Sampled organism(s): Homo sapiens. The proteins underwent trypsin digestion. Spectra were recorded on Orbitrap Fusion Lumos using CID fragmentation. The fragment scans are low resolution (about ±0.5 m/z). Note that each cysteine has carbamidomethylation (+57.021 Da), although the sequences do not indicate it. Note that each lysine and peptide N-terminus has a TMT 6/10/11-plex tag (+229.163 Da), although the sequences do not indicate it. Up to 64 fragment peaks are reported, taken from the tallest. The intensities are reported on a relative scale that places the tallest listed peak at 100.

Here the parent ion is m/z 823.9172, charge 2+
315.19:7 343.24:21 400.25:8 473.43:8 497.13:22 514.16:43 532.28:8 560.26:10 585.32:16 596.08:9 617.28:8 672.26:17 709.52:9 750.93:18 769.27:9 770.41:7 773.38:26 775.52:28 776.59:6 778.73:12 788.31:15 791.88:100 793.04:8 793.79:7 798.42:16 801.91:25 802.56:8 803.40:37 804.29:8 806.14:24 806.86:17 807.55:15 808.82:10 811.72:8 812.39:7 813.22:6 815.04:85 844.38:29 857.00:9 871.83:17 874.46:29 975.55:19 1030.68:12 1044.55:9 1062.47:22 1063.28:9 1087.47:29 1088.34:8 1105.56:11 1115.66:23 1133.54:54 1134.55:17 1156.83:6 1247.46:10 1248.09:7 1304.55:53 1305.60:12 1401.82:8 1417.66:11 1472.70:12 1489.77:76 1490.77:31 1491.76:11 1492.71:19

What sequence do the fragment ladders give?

The neutral mass is 1645.820 Da for the 2+ precursor at m/z 823.9172.

Series: y; read from: C-terminus; start: water plus a proton (19.018):
y 514.16: +495.14 = residues left unassigned
y 585.32: +71.16 = A
y 672.26: +86.94 = S
y 773.38: +101.12 = T
y 844.38: +71.00 = A
y 1087.47: +243.09 = a gap that could be D + Q, or E + N, or G + W, or R + S
y 1247.46: +159.99 = C(+57.02)
y 1304.55: +57.09 = G
Mass difference, last y ion to MH+: 342.28 = L/I with the terminal +229.16

b ladder as read from the N-terminus, with a proton (1.007) as the base:
b1 343.24: +342.23 = L/I with the terminal +229.16
b2 400.25: +57.01 = G
b3 560.26: +160.01 = C(+57.02)
b4 617.28: +57.02 = G
b5 803.40: +186.12 = W
b6 874.46: +71.06 = A
b7 975.55: +101.09 = T
b8 1062.47: +86.92 = S
b9 1133.54: +71.07 = A
b 1401.82: +268.28 = a gap that could be H + M
b 1472.70: +70.88 = A
What remains between the final b ion and the whole peptide (MH+, less water)? 156.12 = R

Together the steps give LGCGWATSA(268.28 Da)AR, with each open stretch written as its mass. L stands for leucine or isoleucine, which have the same mass.

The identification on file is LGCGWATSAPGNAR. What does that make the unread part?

- PGN: calculated 268.117, observed 268.28
Calculated mass 1645.820 Da; observed 1645.820 Da.

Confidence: 99%
Peaks accounted for: 315.19: a1, 343.24: b1, 400.25: b2, 497.13: y5-NH3, 514.16: y5, 532.28: a3, 560.26: b3, 585.32: y6, 617.28: b4, 672.26: y7, 773.38: y8, 803.40: b5, 804.29: b5 iso1, 815.04: prec-H2O++, 844.38: y9, 874.46: b6, 975.55: b7, 1044.55: b8-H2O, 1062.47: b8, 1063.28: b8 iso1, 1087.47: y11, 1088.34: y11 iso1, 1105.56: a9, 1133.54: b9, 1134.55: b9 iso1, 1247.46: y12, 1304.55: y13, 1305.60: y13 iso1, 1401.82: b12, 1472.70: b13